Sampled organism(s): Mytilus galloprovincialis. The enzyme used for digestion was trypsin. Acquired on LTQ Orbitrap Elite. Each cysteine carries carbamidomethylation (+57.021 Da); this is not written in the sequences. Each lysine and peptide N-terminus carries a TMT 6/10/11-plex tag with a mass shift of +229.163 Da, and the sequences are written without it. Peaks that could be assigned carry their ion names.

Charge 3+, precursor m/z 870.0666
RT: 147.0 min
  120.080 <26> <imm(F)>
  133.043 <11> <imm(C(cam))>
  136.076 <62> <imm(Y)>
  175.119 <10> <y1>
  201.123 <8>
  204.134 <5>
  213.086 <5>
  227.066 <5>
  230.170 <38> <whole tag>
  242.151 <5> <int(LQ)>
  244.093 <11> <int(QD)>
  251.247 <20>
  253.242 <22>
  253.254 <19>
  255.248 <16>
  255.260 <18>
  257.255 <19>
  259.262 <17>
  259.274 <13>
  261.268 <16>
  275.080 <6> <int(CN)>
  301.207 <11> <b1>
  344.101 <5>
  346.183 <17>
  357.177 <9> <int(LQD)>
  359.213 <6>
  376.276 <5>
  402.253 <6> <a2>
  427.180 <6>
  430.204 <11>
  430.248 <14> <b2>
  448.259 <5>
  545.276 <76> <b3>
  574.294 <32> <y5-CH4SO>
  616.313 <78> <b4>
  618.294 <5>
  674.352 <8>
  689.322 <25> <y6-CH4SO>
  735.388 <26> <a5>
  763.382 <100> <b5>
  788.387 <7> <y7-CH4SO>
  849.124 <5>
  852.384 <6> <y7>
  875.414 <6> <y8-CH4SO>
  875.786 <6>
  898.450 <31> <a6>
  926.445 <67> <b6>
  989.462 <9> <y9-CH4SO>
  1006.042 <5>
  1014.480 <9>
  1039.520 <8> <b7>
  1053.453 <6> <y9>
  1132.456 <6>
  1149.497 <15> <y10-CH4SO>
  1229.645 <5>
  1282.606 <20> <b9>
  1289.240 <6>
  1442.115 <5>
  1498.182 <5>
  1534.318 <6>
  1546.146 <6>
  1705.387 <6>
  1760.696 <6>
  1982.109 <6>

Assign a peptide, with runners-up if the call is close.
AEN[Deamidated]AFYLQDICNSVDTTM[Oxidation]NR
Certainty: 99%

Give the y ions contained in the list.
y1, y7 and y9.

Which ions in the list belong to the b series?
b1, b2, b3, b4, b5, b6, b7 and b9.

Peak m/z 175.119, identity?
mz=175.119; ion=y1; description=the last residue (R), charge 1+